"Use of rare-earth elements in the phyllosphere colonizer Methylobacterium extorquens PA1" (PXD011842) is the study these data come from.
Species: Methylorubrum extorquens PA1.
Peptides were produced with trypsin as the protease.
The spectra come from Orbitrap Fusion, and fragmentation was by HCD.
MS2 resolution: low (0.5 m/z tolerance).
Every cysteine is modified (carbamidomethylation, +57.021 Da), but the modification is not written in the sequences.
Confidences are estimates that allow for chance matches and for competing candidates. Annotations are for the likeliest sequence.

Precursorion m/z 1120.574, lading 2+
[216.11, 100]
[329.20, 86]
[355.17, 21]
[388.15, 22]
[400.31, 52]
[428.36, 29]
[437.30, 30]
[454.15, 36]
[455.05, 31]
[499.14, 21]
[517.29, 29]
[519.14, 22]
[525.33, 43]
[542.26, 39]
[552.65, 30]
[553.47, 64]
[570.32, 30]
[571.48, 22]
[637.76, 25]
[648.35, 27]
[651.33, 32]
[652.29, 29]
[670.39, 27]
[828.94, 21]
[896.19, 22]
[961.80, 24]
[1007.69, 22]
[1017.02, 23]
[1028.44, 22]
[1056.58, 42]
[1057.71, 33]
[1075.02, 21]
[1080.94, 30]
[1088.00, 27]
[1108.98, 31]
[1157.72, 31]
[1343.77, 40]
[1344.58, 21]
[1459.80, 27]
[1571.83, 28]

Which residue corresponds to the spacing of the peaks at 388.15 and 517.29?
Subtraction gives 129.14, which matches the residue mass of glutamate (E) (129.04).

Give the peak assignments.
216.11 b2 | 329.20 b3 | 388.15 y4 | 400.31 a4 | 428.36 b4 | 517.29 y5 | 570.32 b6 | 651.33 b7-18 | 1056.58 y10 | 1057.71 y10 13C | 1157.72 y11 | 1343.77 y13 | 1344.58 y13 13C | 1571.83 y15

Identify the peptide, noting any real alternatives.
TNLVAAVIDGETPEIAEEAAAR, very strong, 99%

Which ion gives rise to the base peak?
The ion b2 accounts for m/z 216.11: the first 2 residues (TN), charge 1+.

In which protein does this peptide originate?
Hopanoid biosynthesis-associated RND transporter HpnN (BK022_15480, A0A1S1P2Q0), residues 66 to 87; the same sequence is also encoded elsewhere (other genes: 1).